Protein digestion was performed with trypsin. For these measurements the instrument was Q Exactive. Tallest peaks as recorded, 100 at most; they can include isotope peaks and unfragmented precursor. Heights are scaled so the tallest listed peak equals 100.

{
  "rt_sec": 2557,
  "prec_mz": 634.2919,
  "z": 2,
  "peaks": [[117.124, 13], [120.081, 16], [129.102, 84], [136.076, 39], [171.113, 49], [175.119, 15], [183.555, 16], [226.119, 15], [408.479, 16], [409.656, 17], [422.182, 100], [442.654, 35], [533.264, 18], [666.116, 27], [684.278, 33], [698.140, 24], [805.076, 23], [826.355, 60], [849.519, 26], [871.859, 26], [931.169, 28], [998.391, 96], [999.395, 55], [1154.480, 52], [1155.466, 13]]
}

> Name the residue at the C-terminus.
Arginine (R)

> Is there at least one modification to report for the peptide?
Yes, the following: carbamidomethylation on C11.

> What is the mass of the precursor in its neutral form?
Evaluating 2 × (m/z − 1.00728) gives 1266.569 Da.

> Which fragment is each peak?
- 175.119: y(1) +R
- 422.182: y(3) +SC(cam)
- 684.278: y(5) +FD
- 826.355: y(7) +AA
- 998.391: y(9) +GD
- 1154.480: y(11) +GV
- 171.113: b(2) +IG
- 120.081: F immonium
- 999.395: y(9) iso1

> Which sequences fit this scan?
IGVGDAAFDSC(cam)R [0.99]

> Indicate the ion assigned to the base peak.
The signal at m/z 422.182 is annotated y(3): the last 3 residues (SCR), charge 1+.